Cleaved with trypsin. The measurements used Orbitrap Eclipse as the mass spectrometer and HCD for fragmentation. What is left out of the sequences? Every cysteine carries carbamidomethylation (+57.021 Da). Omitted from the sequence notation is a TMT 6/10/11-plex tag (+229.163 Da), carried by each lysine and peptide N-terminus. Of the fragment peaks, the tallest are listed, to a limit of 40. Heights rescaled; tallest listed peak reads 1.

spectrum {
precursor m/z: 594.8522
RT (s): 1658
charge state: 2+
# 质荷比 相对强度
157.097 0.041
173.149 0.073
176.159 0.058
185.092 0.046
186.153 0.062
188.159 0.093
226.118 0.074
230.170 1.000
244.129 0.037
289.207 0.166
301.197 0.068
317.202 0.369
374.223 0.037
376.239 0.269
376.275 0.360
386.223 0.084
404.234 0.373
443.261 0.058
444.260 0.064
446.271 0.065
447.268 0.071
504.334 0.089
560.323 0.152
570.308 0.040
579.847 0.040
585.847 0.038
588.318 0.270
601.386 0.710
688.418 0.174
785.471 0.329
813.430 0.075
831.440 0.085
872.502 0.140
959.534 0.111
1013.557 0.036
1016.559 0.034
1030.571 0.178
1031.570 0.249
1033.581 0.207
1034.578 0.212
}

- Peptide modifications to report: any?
  No, none.

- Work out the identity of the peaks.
  m/z 376.275: y1 +K
m/z 504.334: y2 +Q
m/z 601.386: y3 +P
m/z 688.418: y4 +S
m/z 785.471: y5 +P
m/z 872.502: y6 +S
m/z 317.202: b1 +S
m/z 404.234: b2 +S
m/z 588.318: b4 +PS
m/z 813.430: b6 +PQ
m/z 386.223: b2-H2O
m/z 570.308: b4-H2O
m/z 289.207: a1
m/z 376.239: a2
m/z 560.323: a4
m/z 585.847: parent-H2O++
m/z 157.097: internal SP-CO
m/z 185.092: internal SP
m/z 226.118: internal PQ
m/z 230.170: tag ion

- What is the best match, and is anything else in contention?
  SSPSPQK
Match confidence: 99%